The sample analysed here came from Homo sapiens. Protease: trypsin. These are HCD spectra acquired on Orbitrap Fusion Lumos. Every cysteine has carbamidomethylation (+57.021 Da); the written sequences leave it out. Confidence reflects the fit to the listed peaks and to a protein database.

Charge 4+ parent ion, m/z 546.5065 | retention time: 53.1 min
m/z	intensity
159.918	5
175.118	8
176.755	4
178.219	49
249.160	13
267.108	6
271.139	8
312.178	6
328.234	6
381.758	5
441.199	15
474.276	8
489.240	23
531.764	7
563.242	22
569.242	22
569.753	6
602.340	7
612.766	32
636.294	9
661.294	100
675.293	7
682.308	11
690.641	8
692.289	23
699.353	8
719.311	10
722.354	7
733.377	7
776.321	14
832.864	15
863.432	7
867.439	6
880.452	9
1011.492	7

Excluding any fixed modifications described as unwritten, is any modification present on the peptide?
Yep: a diglycine remnant of ubiquitin on K3.

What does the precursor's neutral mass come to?
2181.997 Da = 4 × (m/z − 1.00728).

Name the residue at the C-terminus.
Arginine, R.

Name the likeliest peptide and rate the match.
IYK[+114.0429]LDDPSCPRPECYR [high, 99%]

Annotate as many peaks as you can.
* 175.118 = y(1)
* 249.160 = a(2)
* 441.199 = y(10)+++
* 489.240 = y(7)++
* 569.242 = y(8)++
* 612.766 = y(9)++
* 636.294 = y(14)+++
* 661.294 = y(10)++
* 690.641 = y(15)+++
* 776.321 = y(12)++
* 832.864 = y(13)++

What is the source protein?
Eukaryotic translation initiation factor 2 subunit 3 (EIF2S3, P41091), residues 88 to 103.

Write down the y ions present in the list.
y1, y7, y8, y9, y10, y12, y13, y14 and y15.

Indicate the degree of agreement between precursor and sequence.
Using the theoretical m/z of 546.5057, one obtains an error of +1.5 ppm.

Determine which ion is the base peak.
It is y(10)++ at m/z 661.294: the last 10 residues (PSCPRPECYR), charge 2+.